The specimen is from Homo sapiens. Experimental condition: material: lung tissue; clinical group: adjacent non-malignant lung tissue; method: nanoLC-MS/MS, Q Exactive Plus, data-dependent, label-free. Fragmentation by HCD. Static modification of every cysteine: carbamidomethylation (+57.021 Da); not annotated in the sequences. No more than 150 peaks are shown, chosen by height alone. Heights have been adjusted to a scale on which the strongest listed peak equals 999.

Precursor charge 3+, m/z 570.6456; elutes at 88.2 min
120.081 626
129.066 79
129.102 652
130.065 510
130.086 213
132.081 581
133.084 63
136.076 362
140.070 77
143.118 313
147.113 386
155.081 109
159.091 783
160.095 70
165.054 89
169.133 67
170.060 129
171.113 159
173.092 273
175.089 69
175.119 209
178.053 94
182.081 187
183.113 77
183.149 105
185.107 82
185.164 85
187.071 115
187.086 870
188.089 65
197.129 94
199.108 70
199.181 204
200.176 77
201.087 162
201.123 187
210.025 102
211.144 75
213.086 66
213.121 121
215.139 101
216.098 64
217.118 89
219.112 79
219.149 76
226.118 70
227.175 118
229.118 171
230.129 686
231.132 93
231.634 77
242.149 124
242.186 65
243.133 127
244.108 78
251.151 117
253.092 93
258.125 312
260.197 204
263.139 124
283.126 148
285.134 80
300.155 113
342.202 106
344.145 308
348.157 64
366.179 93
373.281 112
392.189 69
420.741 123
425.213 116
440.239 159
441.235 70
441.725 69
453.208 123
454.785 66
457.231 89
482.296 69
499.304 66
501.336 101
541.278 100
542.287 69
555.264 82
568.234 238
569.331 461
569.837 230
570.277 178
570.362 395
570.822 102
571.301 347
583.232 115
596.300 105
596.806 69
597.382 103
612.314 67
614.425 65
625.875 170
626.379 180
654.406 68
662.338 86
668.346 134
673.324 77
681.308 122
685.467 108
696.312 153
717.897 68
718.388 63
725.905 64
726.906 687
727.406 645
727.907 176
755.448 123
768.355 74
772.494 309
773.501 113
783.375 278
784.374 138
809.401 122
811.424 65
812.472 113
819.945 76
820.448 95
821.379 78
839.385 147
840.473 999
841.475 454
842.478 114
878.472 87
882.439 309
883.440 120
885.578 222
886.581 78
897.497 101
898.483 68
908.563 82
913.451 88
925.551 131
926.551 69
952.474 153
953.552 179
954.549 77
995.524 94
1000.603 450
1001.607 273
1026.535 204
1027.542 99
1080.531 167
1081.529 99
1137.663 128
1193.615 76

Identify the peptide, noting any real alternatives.
AWSDLHN(+0.98)LSALQLLK (prob. 0.99)

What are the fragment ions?
129.102 y1-H2O, 130.086 y1-NH3, 147.113 y1, 159.091 W immonium, 160.095 W immonium 13C, 230.129 a2, 231.132 a2 13C, 242.186 y2-H2O, 258.125 b2, 260.197 y2, 366.179 internal DLH, 373.281 y3, 453.208 internal SDLH, 501.336 y4, 614.425 y5, 625.875 y11^2, 626.379 y11^2 13C, 685.467 y6, 717.897 y13-H2O^2, 718.388 y13-NH3^2, 726.906 y13^2, 727.406 y13^2 13C, 727.907 y13^2 13C2, 772.494 y7, 773.501 y7 13C, 819.945 y14^2, 820.448 y14^2 13C, 885.578 y8, 886.581 y8 13C, 1000.603 y9, 1001.607 y9 13C, 1137.663 y10

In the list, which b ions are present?
b2.